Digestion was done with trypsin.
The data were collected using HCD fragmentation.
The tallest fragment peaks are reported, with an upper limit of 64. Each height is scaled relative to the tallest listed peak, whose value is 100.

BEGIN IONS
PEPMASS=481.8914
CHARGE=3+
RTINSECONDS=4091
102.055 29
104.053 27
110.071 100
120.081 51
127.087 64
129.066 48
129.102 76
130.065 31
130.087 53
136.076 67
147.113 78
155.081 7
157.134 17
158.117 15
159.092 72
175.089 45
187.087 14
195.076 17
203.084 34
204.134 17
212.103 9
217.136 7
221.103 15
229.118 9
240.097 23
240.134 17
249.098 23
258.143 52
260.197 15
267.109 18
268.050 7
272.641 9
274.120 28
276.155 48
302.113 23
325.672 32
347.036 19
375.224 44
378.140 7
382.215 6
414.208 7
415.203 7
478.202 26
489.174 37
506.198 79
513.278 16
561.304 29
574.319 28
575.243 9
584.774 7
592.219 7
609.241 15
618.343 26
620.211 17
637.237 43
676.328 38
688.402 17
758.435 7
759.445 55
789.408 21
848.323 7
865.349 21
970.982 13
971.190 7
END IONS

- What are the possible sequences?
  EQEHMIN[+0.9840]WVEK (confident)

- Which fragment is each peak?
  147.11 is y1 | 276.16 is y2 | 375.22 is y3 | 561.30 is y4 | 676.33 is y5 | 789.41 is y6 | 129.10 is y1-H2O | 130.09 is y1-NH3 | 258.14 is y2-H2O | 272.64 is y4-NH3^2+ | 584.77 is y9-H2O^2+ | 240.10 is b2-H2O | 506.20 is b4-H2O | 637.24 is b5-H2O | 865.35 is b7-H2O | 102.06 is a1 | 229.12 is internal IN[+0.9840] | 249.10 is internal EH-H2O | 267.11 is internal EH | 274.12 is internal N[+0.9840]W-CO | 302.11 is internal N[+0.9840]W | 104.05 is imm(M) | 110.07 is imm(H) | 159.09 is imm(W)